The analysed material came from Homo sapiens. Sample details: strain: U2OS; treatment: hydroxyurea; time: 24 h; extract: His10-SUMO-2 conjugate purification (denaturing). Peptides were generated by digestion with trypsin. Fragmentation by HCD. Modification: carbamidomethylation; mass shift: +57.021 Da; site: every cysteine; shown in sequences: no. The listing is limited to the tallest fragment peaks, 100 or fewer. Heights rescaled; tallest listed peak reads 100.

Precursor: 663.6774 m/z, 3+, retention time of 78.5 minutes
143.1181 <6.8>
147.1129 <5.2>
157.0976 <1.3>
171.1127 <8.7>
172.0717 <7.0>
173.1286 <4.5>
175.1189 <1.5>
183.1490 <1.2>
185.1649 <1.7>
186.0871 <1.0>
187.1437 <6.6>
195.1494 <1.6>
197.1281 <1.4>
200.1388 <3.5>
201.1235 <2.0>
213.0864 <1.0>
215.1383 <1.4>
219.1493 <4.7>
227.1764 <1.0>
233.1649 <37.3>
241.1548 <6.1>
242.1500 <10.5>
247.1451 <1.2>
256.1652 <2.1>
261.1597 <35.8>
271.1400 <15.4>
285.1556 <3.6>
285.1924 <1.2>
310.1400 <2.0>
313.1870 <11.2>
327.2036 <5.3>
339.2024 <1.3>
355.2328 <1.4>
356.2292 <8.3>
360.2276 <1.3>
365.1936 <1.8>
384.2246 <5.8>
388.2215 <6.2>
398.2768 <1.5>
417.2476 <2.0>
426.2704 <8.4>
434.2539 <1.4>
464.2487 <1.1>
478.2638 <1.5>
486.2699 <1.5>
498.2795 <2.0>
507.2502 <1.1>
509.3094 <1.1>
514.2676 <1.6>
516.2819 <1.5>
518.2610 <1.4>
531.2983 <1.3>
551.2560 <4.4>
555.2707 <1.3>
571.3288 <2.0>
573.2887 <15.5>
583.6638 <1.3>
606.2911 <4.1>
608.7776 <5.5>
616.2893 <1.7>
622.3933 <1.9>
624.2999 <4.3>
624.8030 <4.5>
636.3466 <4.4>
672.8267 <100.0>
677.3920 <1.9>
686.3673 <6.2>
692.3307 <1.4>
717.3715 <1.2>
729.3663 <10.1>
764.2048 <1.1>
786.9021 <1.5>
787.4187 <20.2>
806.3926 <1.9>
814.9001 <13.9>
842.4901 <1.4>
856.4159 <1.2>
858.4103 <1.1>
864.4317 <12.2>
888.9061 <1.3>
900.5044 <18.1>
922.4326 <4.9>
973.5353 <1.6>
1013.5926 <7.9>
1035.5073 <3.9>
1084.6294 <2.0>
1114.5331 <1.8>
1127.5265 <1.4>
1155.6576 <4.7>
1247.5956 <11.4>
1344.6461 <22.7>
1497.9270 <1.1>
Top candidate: LFVGNLPPDITEEEMRK via the M+1 peak (90%)
Formula: C88H142N22O28S | Calculated monoisotopic mass: 1987.0085 Da | Bonds covered: 11 of 16 | Protein: Non-POU domain-containing octamer-binding protein (NONO, Q15233) | Location: 76-92 | Organism: Homo sapiens | Observed mass: 1988.010 Da (M+1 peak) | Residues the ladder does not order: L1-F2, P8-D9, T11-E12, M15-R16
Labelled peaks: y11(2+) 672.83, a2 233.16, b2 261.16, y11 1344.65, int. VGN 271.14, y14(2+) 814.90, y15(2+) 864.43, y10 1247.60, y12(2+) 729.37, int. GN 172.07, int. IT-28 187.14, int. VGNL 384.22, y1 147.11, y7 922.43, int. FV-28 219.15, y10(2+) 13C 624.80, y10(2+) 624.30, y8 1035.51, int. GNL 285.16, b4 417.25, int. PPD 310.14, y14-17(2+) 806.39, b5-17 514.27, y3 434.25, y5 692.33, int. IT-18 197.13, y8(2+) 518.26, int. IT 215.14, int. VG 157.10, b3 360.23, b5 531.30, int. FV 247.15, int. PD 213.09